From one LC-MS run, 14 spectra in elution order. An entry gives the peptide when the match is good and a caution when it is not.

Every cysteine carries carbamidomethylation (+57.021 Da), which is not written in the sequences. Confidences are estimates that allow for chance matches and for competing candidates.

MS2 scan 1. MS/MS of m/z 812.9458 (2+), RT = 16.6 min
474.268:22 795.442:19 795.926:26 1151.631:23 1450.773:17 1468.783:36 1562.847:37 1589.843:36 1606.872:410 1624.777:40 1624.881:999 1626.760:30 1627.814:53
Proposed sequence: VQTARPNRIN[Deamidated]GEIR, possible
Labelled peaks: y(4) 474.268, b(10) 1151.631, b(13) 1450.773, parent 1624.881

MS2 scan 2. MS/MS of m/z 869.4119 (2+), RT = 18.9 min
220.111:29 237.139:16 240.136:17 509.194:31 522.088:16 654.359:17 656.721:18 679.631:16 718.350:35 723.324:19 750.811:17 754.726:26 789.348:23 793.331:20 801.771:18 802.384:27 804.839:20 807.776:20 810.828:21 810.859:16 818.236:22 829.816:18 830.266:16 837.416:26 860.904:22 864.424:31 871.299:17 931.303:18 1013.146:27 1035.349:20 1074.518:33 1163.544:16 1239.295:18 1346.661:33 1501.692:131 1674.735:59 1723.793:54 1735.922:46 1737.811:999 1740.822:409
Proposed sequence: none found

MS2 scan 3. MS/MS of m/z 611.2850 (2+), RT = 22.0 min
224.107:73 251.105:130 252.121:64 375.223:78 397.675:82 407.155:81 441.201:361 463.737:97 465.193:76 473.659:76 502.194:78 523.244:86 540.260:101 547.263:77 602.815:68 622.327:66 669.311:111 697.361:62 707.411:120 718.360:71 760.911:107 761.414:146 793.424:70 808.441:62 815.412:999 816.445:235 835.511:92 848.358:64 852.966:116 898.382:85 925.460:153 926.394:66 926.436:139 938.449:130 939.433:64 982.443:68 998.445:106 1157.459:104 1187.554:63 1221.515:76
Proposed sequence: DYQPDEVVEK, likely
Labelled peaks: a(2) 251.105, y(3) 375.223, b(3) 407.155, internal PDEV 441.201, internal PDEVVE 669.311, y(6) 718.360, y(7) 815.412, y(8)-H2O 925.460, y(8)-NH3 926.436

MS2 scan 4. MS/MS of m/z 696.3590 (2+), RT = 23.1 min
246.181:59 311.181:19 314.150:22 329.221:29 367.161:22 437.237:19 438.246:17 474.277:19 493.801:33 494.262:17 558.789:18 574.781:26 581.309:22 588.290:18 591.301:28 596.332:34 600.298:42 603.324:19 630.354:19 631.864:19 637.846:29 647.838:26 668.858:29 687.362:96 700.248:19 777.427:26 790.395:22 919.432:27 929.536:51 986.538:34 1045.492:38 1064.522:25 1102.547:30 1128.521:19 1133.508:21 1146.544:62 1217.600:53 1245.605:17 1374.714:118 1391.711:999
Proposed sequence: IYEREAPEGTVK, likely
Labelled peaks: y(2) 246.181, y(3)-H2O 329.221, y(6) 630.354, parent-H2O²⁺ 687.362, y(9) 986.538, b(9) 1045.492, b(10)-H2O 1128.521, b(10) 1146.544, b(11) 1245.605, parent 1391.711

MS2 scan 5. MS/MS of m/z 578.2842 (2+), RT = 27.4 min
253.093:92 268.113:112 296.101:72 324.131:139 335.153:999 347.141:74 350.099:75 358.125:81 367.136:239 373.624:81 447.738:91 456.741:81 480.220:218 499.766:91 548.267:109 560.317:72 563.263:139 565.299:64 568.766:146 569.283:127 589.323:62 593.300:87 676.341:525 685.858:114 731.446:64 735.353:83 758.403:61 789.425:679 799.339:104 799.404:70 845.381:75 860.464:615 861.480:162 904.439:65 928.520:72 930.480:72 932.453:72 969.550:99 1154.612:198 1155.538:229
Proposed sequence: [Carbamyl]-DHALLIDCR, probable
Molecular formula: C47H78N16O16S
Calculated mass: 1154.5502 Da
Source protein: Galactokinase (galK, P0A6T4)
Residues: 184-192
Labelled peaks: b(2) 296.101, y(2) 335.153, b(3) 367.136, b(4) 480.220, y(4) 563.263, parent-H2O²⁺ 569.283, b(5) 593.300, y(5) 676.341, y(6) 789.425, y(7) 860.464

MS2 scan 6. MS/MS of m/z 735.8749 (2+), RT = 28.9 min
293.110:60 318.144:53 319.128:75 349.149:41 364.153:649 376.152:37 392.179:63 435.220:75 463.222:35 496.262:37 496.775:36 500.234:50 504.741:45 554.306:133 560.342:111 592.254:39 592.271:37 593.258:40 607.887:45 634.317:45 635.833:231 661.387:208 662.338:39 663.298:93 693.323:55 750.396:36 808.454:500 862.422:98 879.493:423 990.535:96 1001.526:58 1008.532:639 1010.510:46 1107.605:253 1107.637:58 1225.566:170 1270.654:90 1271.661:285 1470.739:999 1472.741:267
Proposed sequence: AEYVEAFTKGEVK, confident
Molecular formula: C67H103N15O22
Calculated mass: 1469.7402 Da
Source protein: ATP synthase subunit alpha (atpA, P0ABB2)
Residues: 306-318
Labelled peaks: internal EY 293.110, b(3) 364.153, internal EYV 392.179, a(4) 435.220, b(4) 463.222, y(9)-NH3²⁺ 496.262, y(10)²⁺ 554.306, y(5) 560.342, b(5) 592.254, y(11)²⁺ 635.833, y(6) 661.387, b(6) 663.298, y(7) 808.454, y(8) 879.493, y(9)-H2O 990.535, y(9) 1008.532, y(10) 1107.605, b(11) 1225.566, y(11) 1270.654, parent 1470.739

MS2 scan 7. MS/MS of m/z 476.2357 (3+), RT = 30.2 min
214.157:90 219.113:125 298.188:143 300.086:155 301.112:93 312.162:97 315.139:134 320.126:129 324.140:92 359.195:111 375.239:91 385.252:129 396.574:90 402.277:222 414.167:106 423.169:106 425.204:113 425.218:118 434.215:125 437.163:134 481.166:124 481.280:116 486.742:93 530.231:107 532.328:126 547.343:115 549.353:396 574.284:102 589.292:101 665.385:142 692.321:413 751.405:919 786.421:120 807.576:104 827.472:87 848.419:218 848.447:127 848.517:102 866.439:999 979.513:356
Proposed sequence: FADNLDSDFKVR, confident
Molecular formula: C63H95N17O21
Calculated mass: 1425.6888 Da
Source protein: Small ribosomal subunit protein uS3 (rpsC, P0A7V5)
Residues: 29-40
Labelled peaks: b(2) 219.113, internal ADN 301.112, internal FKV 375.239, y(3)-NH3 385.252, y(3) 402.277, y(7)-NH3²⁺ 425.204, y(4)-NH3 532.328, y(4) 549.353, y(6) 751.405, y(7)-H2O 848.419, y(7) 866.439, y(8) 979.513

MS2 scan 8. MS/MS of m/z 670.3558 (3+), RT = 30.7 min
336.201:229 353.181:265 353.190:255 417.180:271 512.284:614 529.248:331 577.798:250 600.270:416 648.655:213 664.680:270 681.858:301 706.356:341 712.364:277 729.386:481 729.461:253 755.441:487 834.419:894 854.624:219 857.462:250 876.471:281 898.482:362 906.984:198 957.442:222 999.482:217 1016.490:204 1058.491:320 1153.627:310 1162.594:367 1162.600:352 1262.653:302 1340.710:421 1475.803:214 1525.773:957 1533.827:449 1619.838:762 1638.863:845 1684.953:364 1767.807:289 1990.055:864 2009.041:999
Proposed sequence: QQLLYTVAEKGAESTELK picked at isotope +1, probable
Molecular formula: C88H146N22O31
Calculated mass: 2007.0524 Da
Source protein: D-mannonate oxidoreductase (uxuB, P39160)
Residues: 75-92
Labelled peaks: b(3)-NH3 353.181, y(13)²⁺ 681.858, y(6) 706.356, b(6)-H2O 729.386, y(8) 834.419, y(16)²⁺ 876.471, y(11) 1162.594, y(14) 1525.773, b(15) 1619.838, y(15) 1638.863

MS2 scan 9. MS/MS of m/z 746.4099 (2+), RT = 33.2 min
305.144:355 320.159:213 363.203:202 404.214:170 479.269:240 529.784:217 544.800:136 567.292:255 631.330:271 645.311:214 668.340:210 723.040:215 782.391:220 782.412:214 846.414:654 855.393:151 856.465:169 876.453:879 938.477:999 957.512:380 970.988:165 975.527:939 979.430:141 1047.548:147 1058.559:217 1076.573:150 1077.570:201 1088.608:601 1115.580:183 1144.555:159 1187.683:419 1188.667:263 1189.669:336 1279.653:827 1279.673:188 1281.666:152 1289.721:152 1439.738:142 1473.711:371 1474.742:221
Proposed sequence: VLPITIHGDAAVTGQ, likely
Labelled peaks: y(3) 305.144, y(4) 404.214, b(11)²⁺ 544.800, y(13)-H2O²⁺ 631.330, y(9) 855.393, b(11) 1088.608, b(12) 1187.683, y(13) 1279.673

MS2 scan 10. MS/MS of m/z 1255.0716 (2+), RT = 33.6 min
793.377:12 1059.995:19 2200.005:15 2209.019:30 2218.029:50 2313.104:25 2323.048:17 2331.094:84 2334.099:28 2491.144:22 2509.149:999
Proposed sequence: SVDPSRPVQYEGGGADTTATDIIC, possible
Labelled peaks: y(7) 793.377, b(22)-H2O 2200.005, b(22) 2218.029, b(23)-H2O 2313.104, y(22) 2323.048, b(23) 2331.094, parent 2509.149

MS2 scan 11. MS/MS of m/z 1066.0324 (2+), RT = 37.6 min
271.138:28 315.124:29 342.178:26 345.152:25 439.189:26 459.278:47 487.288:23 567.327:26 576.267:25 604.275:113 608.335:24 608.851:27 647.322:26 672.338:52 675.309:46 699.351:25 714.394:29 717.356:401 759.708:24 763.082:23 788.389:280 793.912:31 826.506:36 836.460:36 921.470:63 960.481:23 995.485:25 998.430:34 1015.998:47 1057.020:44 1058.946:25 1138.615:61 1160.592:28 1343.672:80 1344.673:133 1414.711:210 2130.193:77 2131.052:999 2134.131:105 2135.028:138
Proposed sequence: AAAGADFIAPSAAMDGQVQAIR, possible
Labelled peaks: b(4) 271.138, b(5) 342.178, b(6)-H2O 439.189, b(7) 604.275, y(13)²⁺ 672.338, b(8)-H2O 699.351, b(8) 717.356, b(9) 788.389, parent-H2O²⁺ 1057.020, y(13) 1343.672, y(14) 1414.711, parent 2131.052

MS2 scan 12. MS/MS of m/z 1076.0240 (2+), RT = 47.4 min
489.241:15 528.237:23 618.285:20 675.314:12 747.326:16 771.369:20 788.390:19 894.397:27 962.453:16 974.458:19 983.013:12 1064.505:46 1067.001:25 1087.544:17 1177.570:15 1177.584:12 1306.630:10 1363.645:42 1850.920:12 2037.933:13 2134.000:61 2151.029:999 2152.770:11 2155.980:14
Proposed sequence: LNQGDFIGELGLFEEGQER, confident
Molecular formula: C94H143N25O33
Calculated mass: 2150.0280 Da
Source protein: cAMP-activated global transcriptional regulator CRP (crp, P0ACK0)
Residues: 65-83
Labelled peaks: y(4) 489.241, b(5) 528.237, y(5) 618.285, b(6) 675.314, y(6) 747.326, b(7)-NH3 771.369, b(7) 788.390, y(7) 894.397, y(17)²⁺ 962.453, b(9) 974.458, y(9) 1064.505, parent-H2O²⁺ 1067.001, b(10) 1087.544, y(10) 1177.584, y(11) 1306.630, y(12) 1363.645, y(18) 2037.933, parent 2151.029

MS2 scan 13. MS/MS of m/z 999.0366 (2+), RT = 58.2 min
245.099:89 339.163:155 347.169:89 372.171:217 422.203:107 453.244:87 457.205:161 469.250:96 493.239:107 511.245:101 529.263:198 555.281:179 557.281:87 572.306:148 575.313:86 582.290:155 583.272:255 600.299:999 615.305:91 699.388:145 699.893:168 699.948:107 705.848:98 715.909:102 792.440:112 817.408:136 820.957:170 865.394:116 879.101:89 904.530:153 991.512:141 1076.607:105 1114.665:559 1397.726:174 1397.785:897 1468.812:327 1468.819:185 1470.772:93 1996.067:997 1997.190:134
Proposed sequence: ENITAAPADPILGLADLFR, probable
Molecular formula: C90H145N23O28
Calculated mass: 1996.0629 Da
Source protein: Aspartate aminotransferase (aspC, P00509)
Residues: 3-21
Labelled peaks: b(3)-H2O 339.163, b(5) 529.263, a(6) 572.306, b(6)-H2O 582.290, b(6)-NH3 583.272, b(6) 600.299, y(13)²⁺ 699.388, y(13)²⁺+i 699.893, y(16)²⁺ 820.957, y(8) 904.530, y(10) 1114.665, y(13) 1397.785, y(14) 1468.819

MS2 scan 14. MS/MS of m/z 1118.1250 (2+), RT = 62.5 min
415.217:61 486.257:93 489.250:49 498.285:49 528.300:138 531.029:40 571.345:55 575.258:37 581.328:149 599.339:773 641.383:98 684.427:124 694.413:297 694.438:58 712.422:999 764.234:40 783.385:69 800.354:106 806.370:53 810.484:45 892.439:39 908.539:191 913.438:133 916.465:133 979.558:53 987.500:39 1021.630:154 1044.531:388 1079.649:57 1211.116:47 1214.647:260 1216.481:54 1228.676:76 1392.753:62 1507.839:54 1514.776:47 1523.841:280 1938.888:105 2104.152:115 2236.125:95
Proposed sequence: ITEALAIPVIGIGAGNVTDGQIL, probable
Molecular formula: C100H171N25O32
Calculated mass: 2234.2522 Da
Source protein: 3-methyl-2-oxobutanoate hydroxymethyltransferase (panB, Q8X929)
Residues: 191-213
Labelled peaks: b(4) 415.217, b(5) 528.300, a(6) 571.345, b(6)-H2O 581.328, b(6) 599.339, a(7) 684.427, b(7)-H2O 694.413, b(7) 712.422, b(9) 908.539, y(9) 916.465, y(10) 987.500, b(10) 1021.630, y(11) 1044.531, y(13) 1214.647, y(16) 1523.841, b(22) 2104.152

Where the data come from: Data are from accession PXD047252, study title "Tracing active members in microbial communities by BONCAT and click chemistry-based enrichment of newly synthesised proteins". Species listed for the study: Saccharomyces cerevisiae and Escherichia coli str. K-12 substr. W3110. Ball-mill lysis, acetone or methanol/chloroform protein extraction, click-chemistry biotin tagging, enrichment on amino acid-blocked streptavidin beads with DTT elution, FASP tryptic digestion; nanoLC timsTOF Pro in PASEF mode. The sample: extract: newly synthesised protein eluate (amino acid-blocked streptavidin beads). Protease used: trypsin. Instrument of acquisition: Bruker Daltonics timsTOF series.